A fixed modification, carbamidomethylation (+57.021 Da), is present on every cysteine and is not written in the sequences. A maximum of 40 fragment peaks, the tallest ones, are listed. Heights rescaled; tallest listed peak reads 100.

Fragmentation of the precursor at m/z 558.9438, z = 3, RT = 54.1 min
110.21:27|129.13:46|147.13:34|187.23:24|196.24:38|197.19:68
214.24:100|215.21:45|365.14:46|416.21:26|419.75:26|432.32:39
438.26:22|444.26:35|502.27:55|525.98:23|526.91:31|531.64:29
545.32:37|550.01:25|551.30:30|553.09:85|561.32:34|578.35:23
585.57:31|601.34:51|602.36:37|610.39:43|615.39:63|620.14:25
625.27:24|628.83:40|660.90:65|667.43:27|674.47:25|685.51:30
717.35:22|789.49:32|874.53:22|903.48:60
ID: QLLTDNM[Oxidation]DILHAM[Oxidation]K
Posterior probability: 0.50
Runners-up: QILTDNM[Oxidation]DILHAM[Oxidation]K (confidence 0.50)
Neutral mass: 1673.810 Da
Annotated peaks (first sequence):
| m/z | ion |
|---|---|
| 110.21 | Imm-H |
| 129.13 | y1-H2O |
| 147.13 | y1 |
| 214.24 | a2 |
| 365.14 | y3 |
| 438.26 | b4-H2O |
| 502.27 | y4 |
| 578.35 | b10-H2O^2 |
| 610.39 | y10^2 |
| 615.39 | y5 |
| 660.90 | y11^2 |
| 667.43 | b6-H2O |
| 685.51 | b6 |
| 717.35 | y12^2 |

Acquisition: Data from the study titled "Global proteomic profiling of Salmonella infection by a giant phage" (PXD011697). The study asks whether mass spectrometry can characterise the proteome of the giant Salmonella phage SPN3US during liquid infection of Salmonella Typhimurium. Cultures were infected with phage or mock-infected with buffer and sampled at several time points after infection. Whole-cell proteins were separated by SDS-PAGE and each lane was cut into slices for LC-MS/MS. Recorded for this sample: organism: Salmonella enterica serovar Typhimurium; material: cells; medium: M9CA medium with glucose. The proteins had been digested by trypsin. Which instrument? Orbitrap Fusion Lumos. Low-resolution MS/MS; allow 0.5 m/z on fragment masses.